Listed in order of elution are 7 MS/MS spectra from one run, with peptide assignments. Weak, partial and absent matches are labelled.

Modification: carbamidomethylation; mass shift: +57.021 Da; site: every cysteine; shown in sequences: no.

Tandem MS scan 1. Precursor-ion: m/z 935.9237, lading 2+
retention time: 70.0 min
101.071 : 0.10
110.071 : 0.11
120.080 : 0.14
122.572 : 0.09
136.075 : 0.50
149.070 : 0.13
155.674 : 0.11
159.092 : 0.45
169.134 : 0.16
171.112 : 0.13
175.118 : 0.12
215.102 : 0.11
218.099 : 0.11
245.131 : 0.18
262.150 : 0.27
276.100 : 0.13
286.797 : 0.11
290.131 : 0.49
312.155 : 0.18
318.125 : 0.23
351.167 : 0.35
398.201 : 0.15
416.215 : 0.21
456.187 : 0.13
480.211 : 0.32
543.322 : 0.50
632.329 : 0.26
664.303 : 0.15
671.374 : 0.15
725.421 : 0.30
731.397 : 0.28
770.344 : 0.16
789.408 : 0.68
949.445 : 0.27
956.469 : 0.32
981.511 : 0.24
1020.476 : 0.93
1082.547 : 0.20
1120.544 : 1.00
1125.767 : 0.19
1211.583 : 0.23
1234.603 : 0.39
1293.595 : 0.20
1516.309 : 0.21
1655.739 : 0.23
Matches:
1) WMTGTCIACPLVEM(ox)GK isolated at M+1 - 0.90
Calculated monoisotopic mass: 1868.8293 Da
Matched intensity: 33%
Backbone bonds with an ion: 7 of 15
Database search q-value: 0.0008
Observed mass: 1869.833 Da (M+1 peak)
Order not shown by the fragments: W1-M2, T3-T5, C6-I7, P10-V12, M14-K16
Annotation: y9 = 1020.48, y7 = 789.41, a2 = 290.13, immonium W = 159.09, y3 = 351.17, y4 = 480.21, y8 = 949.45, b2 = 318.13, y11 = 1293.60

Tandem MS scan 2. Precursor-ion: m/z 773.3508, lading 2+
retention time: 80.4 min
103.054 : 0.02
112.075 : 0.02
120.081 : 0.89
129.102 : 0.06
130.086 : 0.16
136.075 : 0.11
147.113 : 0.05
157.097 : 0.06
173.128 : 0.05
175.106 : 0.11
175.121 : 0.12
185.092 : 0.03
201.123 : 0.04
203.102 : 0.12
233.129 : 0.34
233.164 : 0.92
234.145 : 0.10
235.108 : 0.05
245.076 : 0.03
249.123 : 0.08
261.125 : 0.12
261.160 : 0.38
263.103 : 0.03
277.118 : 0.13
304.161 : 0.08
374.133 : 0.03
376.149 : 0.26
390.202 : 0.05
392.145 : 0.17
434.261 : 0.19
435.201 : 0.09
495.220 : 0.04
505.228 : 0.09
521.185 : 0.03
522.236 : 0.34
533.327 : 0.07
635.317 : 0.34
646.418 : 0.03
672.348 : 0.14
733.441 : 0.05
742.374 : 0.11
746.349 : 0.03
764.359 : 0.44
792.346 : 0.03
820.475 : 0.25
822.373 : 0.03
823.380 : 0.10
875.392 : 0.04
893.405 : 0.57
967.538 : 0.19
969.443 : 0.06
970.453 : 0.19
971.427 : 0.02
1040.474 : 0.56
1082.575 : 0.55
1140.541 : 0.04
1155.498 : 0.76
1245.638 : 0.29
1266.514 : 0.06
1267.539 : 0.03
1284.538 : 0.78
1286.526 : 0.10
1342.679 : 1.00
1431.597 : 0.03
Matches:
1) LFEDFEELSMER isolated at M+1 - 0.99
Calculated monoisotopic mass: 1543.6865 Da
Matched intensity: 58%
Backbone bonds with an ion: 11 of 11
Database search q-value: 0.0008
Observed mass: 1544.687 Da (M+1 peak)
Order not shown by the fragments: none
Annotation: a2 = 233.16, immonium F = 120.08, y10 = 1284.54, y9 = 1155.50, y7 = 893.41, y8 = 1040.47, y6 = 764.36, b2 = 261.16, y4 = 522.24, y5 = 635.32, int FED = 392.15, int FE = 277.12, y1 = 175.12, b4 = 505.23, y3 = 435.20, int FE-CO = 249.12, y2 = 304.16, b3 = 390.20, int LS-CO = 173.13, int DF-CO = 235.11, int LS = 201.12, y7-H2O = 875.39, y11 = 1431.60, y6-H2O = 746.35, int ED = 245.08, int EDFE = 521.19, int DF = 263.10, int FED-H2O = 374.13

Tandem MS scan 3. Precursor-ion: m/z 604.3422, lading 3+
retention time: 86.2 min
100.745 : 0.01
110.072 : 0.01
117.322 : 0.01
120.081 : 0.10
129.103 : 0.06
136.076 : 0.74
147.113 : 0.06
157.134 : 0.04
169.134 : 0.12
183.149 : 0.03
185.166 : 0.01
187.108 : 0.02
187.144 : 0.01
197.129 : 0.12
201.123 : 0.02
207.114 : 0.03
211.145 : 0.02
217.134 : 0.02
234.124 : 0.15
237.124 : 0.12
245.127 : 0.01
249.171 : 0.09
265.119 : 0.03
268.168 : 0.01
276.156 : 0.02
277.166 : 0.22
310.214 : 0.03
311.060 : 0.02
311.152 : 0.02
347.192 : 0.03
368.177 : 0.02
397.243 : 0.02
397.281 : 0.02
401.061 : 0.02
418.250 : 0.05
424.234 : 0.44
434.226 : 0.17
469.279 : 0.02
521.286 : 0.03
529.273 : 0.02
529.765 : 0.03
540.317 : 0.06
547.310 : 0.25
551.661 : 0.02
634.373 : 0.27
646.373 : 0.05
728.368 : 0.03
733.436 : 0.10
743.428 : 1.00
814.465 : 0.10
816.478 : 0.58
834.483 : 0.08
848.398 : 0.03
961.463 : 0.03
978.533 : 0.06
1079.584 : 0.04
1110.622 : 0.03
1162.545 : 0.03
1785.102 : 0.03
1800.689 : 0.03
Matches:
1) (+26)-IHFPLVTYAPVISAEK - 0.90
Calculated monoisotopic mass: 1810.0029 Da
Mass error: +1.0 ppm
Matched intensity: 85%
Backbone bonds with an ion: 14 of 15
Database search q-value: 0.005
Observed mass: 1810.005 Da
Order not shown by the fragments: I1-H2
Annotation: y7 = 743.43, immonium Y = 136.08, b7-H2O = 816.48, b3 = 424.23, b5 = 634.37, y5 = 547.31, b2 = 277.17, y4 = 434.23, int TY-CO = 237.12, int PV = 197.13, int PV-CO = 169.13, y8 = 814.47, b6 = 733.44, immonium F = 120.08, a2 = 249.17, b7 = 834.48, y1-H2O = 129.10, y1 = 147.11, y6 = 646.37, y3 = 347.19, int PL-CO = 183.15, b4 = 521.29, int PLV = 310.21, int TY = 265.12, int VT = 201.12, int PL = 211.15, int PVIS = 397.24, y2 = 276.16, int FP-CO = 217.13, int FP = 245.13, immonium H = 110.07

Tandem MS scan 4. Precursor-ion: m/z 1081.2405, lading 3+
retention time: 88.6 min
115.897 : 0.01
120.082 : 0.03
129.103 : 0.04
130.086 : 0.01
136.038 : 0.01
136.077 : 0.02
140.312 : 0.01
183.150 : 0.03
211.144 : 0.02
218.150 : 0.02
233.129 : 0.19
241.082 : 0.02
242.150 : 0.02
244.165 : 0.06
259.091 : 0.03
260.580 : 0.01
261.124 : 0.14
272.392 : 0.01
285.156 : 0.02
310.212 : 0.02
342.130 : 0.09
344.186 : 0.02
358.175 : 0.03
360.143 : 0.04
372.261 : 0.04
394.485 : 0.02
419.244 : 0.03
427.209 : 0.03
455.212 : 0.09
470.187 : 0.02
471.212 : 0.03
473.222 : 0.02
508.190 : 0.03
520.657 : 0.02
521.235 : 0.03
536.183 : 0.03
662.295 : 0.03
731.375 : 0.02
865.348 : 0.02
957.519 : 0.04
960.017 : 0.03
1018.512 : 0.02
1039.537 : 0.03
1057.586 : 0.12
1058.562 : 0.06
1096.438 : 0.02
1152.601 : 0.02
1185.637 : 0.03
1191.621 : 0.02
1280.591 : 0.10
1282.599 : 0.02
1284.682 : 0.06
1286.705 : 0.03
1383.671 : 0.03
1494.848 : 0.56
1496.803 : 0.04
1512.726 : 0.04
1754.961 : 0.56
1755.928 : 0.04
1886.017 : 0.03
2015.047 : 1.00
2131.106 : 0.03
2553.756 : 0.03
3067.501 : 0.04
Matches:
1) EETILNDQLAVPYPYPIVEVEVEEVKPK isolated at M+1 - 0.85
Calculated monoisotopic mass: 3239.6853 Da
Matched intensity: 76%
Backbone bonds with an ion: 12 of 27
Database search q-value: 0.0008
Observed mass: 3240.700 Da (M+1 peak)
Order not shown by the fragments: L5-A10, P12-Y13, P14-Y15, P16-I17, E19-V20, E21-V25, P27-K28
Annotation: y17 = 2015.05, y13 = 1494.85, y15 = 1754.96, int PY-CO = 233.13, int PY = 261.12, y18(2+) = 1057.59, b3-H2O = 342.13, b4-H2O = 455.21, y2 = 244.17, y11 = 1284.68, b3 = 360.14, y8 = 957.52, y3 = 372.26, y1-H2O = 129.10, int PI-CO = 183.15, int PYP = 358.18, y10 = 1185.64, b2 = 259.09, immonium Y = 136.08, int PYPYPI = 731.38, int PIV = 310.21, int QL = 242.15, int PI = 211.14, b4 = 473.22, b2-H2O = 241.08, y1-NH3 = 130.09

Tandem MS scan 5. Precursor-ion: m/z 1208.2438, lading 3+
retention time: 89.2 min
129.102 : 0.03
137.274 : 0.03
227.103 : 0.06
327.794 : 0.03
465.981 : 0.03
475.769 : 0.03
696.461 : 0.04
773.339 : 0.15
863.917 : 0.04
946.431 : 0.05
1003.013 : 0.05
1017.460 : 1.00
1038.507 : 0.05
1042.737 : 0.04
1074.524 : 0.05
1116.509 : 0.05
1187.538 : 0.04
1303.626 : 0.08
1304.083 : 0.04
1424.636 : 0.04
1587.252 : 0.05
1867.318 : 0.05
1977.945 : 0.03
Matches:
1) KLVELILHMDDDQDPELAAQCAVPFPDQEER isolated at M+1 - 0.40
2) KLVELILHMDDDQ(deam)DPELAAQCAVPFPDQEER - 0.10
3) KLVELILHMDDDQDPELAAQ(deam)CAVPFPDQEER - 0.10
Deamidation and a 13C precursor both add about 1 Da.
Observed mass: 3621.710 Da (M+1 peak)
Annotation for the leading candidate: y8 = 1017.46, y6 = 773.34, int PE = 227.10, b18(2+) = 1038.51, b6 = 696.46

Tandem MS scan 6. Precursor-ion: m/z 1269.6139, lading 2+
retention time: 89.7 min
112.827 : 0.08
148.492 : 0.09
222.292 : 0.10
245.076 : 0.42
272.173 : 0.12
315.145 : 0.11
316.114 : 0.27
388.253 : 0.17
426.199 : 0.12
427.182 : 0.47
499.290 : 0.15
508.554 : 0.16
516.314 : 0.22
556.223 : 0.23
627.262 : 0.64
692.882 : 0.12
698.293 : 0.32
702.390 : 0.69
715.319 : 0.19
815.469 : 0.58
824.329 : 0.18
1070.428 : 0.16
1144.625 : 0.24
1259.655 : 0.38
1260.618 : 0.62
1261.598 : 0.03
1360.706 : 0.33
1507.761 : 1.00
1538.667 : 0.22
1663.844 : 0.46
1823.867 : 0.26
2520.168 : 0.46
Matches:
1) QSLDEAACGVFTN(deam)SEILWQQIK - 0.90
Calculated monoisotopic mass: 2537.2108 Da
Mass error: +1.0 ppm
Matched intensity: 81%
Backbone bonds with an ion: 10 of 21
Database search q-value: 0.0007
Observed mass: 2537.213 Da
Order not shown by the fragments: Q1-A7, G9-V10, S14-I16, Q20-K22
Annotation: y12 = 1507.76, y5 = 702.39, b6-NH3 = 627.26, precursor-H2O(2+) = 1260.62, y6 = 815.47, b4-NH3 = 427.18, y14 = 1663.84, int DE = 245.08, y10 = 1259.66, y11 = 1360.71, b7-NH3 = 698.29, int DEA = 316.11, y15 = 1823.87, y9 = 1144.63, b5-NH3 = 556.22, y4 = 516.31, b7 = 715.32, y3 = 388.25, y4-NH3 = 499.29, b4-H2O = 426.20

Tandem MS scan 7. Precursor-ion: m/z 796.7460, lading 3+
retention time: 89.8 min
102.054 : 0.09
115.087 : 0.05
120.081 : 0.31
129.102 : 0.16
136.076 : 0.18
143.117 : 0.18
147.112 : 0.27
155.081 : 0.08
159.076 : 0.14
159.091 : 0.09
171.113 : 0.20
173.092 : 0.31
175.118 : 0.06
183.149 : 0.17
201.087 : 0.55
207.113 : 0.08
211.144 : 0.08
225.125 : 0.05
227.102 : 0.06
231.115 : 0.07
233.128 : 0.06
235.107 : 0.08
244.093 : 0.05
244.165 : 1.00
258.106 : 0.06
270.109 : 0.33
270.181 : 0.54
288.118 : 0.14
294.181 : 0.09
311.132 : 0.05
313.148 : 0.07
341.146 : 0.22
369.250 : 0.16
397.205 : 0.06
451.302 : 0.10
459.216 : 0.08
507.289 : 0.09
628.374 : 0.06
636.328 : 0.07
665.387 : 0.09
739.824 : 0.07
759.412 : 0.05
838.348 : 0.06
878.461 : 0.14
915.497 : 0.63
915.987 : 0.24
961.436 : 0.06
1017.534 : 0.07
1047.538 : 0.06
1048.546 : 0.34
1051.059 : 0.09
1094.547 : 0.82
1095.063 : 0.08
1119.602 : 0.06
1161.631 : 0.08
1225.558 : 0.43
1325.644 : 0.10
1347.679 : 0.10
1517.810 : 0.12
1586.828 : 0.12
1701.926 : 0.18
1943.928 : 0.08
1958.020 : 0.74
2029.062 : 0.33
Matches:
1) AESAAEGAALGIWLYQELRDPK - 0.50
2) AESAAEGAALGIWIYQELRDPK - 0.50
Leucine and isoleucine cannot be told apart here.
Observed mass: 2387.216 Da
Annotation for the leading candidate: y2 = 244.17, y16(2+) = 915.50, b2 = 201.09, y8 = 1048.55, b3-H2O = 270.11, a2 = 173.09, y1 = 147.11, b4-H2O = 341.15, int LG = 171.11, immonium Y = 136.08, int LG-CO = 143.12, y14 = 1701.93, y1-H2O = 129.10, y15-NH3(2+) = 878.46, int SA = 159.08, b3 = 288.12, y12 = 1517.81, immonium W = 159.09, immonium E = 102.05, y19(2+) = 1051.06, y9 = 1161.63, int QE = 258.11, y5 = 628.37, y12(2+) = 759.41

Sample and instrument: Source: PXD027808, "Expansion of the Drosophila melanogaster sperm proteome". Sample source (organism): Drosophila melanogaster. Recorded for this sample: strain: w1118; material: sperm from seminal vesicles; time: 7 days old; medium: cornmeal medium. Cleavage enzyme: trypsin. Instrument used: Q Exactive.